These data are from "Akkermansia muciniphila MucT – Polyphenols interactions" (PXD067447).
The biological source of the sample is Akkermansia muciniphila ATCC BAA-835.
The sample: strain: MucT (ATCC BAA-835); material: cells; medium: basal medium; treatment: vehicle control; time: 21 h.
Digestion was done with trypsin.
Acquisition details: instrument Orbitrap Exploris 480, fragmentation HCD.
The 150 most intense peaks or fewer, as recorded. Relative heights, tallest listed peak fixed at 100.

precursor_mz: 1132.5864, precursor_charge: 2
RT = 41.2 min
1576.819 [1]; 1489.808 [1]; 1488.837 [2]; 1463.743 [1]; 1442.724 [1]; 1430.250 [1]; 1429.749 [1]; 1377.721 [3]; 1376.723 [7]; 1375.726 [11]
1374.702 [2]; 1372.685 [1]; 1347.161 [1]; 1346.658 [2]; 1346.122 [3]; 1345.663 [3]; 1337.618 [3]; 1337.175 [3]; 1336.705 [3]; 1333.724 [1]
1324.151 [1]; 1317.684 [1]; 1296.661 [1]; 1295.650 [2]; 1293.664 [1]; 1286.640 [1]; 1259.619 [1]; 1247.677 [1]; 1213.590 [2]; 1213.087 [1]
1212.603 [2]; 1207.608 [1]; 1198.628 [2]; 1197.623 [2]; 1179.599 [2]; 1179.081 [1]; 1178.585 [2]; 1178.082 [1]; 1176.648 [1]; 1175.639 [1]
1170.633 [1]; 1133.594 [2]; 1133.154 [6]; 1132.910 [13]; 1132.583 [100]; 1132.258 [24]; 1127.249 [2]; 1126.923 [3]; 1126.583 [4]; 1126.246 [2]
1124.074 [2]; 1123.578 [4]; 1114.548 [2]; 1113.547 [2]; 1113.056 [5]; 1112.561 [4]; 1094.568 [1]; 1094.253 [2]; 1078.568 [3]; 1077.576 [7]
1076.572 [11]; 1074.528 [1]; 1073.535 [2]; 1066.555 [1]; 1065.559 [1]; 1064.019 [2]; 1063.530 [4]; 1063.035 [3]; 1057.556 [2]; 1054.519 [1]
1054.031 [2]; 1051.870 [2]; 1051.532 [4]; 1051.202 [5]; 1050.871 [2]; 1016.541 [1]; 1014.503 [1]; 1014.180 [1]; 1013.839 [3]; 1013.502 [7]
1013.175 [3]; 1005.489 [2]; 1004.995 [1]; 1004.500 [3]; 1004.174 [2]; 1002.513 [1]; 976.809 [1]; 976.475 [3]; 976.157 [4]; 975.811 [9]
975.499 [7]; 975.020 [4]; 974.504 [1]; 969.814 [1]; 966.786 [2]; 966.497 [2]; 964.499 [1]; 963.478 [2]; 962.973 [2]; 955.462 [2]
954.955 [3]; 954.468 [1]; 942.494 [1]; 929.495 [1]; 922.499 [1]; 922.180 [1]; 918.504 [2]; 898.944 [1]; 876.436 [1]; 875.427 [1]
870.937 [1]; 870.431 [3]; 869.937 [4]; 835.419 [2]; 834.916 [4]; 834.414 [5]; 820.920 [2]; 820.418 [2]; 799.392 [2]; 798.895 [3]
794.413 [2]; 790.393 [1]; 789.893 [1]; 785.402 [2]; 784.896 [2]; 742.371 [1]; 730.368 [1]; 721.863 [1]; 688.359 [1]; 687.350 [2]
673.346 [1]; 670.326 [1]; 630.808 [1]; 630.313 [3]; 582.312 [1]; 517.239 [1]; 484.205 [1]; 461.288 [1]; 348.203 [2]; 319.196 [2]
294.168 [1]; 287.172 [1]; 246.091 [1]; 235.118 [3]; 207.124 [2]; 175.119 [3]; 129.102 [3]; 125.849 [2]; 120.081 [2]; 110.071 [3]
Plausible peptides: {"EGVKWFEAFLGAGAKPCGLGAR": "90%"}
PTMs: none
Theoretical neutral mass: 2263.1572 Da
Error: +0.5 ppm
Explained intensity: 26%
Observed mass: 2263.158 Da
Residues whose order the peaks leave open: E1-A8, G11-A12, G13-A14, P16-A21
Explained peaks: 120.081 is Imm-F, 175.119 is y(1), 582.312 is b(5)-H2O, 673.346 is y(7), 730.368 is b(6)-NH3, 929.495 is y(10), 1057.556 is y(12), 1123.578 is precursor-H2O++, 1124.074 is precursor-H2O++ M+1, 1132.583 is precursor++, 1170.633 is y(13), 1207.608 is b(10), 1317.684 is y(14), 1374.702 is b(13)-H2O, 1463.743 is b(14)